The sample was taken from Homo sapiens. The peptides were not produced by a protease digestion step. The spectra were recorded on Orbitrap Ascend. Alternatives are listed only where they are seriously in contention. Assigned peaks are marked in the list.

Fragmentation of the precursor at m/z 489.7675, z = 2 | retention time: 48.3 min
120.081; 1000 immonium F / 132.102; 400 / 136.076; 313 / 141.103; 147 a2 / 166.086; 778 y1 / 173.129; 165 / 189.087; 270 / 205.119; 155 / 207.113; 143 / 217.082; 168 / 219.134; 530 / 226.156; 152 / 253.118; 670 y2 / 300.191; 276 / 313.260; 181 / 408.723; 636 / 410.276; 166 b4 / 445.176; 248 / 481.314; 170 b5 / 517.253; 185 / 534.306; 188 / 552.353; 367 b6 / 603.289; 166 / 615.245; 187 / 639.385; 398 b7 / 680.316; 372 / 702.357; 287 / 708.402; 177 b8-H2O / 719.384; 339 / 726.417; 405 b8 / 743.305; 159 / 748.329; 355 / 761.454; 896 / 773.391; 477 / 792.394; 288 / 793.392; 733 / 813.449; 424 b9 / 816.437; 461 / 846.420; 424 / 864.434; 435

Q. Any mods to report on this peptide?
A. No modification to report.

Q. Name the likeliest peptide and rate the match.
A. APKIAASSSF
Reliability: 0.99
Looks chimeric with: YPGQPHPAL, charge 2, m/z 490.25; its peaks: y1 132.102, y3 300.191, y5 534.306, b6 680.316, y7 719.384, y8 816.437